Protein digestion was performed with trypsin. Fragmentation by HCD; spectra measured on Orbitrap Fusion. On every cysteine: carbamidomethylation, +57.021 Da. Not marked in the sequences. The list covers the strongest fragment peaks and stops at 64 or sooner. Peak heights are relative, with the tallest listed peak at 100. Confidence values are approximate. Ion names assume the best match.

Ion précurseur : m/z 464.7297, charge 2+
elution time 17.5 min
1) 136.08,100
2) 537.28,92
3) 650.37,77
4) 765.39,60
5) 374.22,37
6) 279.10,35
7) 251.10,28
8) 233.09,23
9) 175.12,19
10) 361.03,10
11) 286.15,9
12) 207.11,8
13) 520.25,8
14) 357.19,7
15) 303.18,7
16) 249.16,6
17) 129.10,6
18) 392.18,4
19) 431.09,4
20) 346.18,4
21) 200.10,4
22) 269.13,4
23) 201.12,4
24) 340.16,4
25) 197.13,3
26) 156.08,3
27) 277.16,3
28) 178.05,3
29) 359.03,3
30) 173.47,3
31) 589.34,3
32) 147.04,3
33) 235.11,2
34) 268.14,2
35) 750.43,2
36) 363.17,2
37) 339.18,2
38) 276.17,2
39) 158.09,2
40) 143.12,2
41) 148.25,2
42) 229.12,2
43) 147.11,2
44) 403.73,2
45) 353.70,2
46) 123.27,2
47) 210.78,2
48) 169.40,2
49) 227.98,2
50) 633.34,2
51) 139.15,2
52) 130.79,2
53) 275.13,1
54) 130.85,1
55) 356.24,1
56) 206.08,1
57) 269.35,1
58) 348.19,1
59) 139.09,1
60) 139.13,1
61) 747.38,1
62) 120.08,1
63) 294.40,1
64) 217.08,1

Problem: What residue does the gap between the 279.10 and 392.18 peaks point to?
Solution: The residue mass of leucine or isoleucine (L/I) is 113.08, which matches the gap of 113.08.

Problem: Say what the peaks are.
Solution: 136.08: immonium Y, 158.09: y1-NH3, 175.12: y1, 200.10: AQ internal, 201.12: DI-CO internal, 207.11: YA-CO internal, 229.12: DI internal, 235.11: YA internal, 249.16: IY-CO internal, 251.10: a2, 277.16: IY internal, 279.10: b2, 286.15: y2-NH3, 303.18: y2, 348.19: IYA internal, 357.19: y3-NH3, 363.17: YAQ internal, 374.22: y3, 392.18: b3, 520.25: y4-NH3, 537.28: y4, 633.34: y5-NH3, 650.37: y5, 747.38: y6-H2O, 765.39: y6

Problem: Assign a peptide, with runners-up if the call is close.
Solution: YDIYAQR
Probability: 0.99

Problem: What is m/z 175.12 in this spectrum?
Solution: It is y1 at m/z 175.12: the last residue (R), charge 1+.

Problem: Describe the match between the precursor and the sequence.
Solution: Theoretical m/z = 464.7298, thus error = -0.2 ppm.

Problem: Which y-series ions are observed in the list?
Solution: y1, y2, y3, y4, y5 and y6.